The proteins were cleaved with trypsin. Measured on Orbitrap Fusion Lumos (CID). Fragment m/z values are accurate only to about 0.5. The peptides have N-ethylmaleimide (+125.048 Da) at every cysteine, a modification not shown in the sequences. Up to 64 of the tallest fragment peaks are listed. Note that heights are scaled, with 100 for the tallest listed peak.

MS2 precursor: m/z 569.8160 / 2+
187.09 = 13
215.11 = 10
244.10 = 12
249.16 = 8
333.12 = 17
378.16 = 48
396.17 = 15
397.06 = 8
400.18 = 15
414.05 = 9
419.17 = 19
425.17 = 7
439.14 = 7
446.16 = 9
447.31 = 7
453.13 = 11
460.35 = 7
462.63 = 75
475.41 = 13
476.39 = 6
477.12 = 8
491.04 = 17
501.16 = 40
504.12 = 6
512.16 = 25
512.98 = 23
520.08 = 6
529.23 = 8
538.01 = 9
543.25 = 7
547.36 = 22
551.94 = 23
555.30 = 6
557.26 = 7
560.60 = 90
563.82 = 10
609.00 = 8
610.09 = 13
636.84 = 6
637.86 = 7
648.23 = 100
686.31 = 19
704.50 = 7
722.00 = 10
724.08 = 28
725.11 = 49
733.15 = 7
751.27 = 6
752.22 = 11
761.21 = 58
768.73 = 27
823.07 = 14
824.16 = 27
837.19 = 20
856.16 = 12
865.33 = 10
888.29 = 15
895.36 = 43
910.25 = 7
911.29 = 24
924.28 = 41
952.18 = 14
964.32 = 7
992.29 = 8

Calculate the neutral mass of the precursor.
It is 1137.617 Da, since (m/z − 1.00728) × 2 gives that value.

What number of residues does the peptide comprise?
9 residues.

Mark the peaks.
244.10 y2 +PK
400.18 y3 +R
501.16 y4 +T
648.23 y5 +F
761.21 y6 +L
924.28 y7 +Y
462.63 y7^2+
512.16 y8^2+ +V
215.11 b2 +DV
378.16 b3 +Y
491.04 b4 +L
895.36 b7 +FTR
992.29 b8 +P
187.09 a2
964.32 a8
560.60 parent-18^2+

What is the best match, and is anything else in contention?
DVYLFTRPK
ID confidence: 0.99

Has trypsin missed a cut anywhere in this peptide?
No site was missed.

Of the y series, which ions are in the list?
y2, y3, y4, y5, y6, y7 and y8.

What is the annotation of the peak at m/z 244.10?
That's y2 at m/z 244.10, in other words the last 2 residues (PK), charge 1+.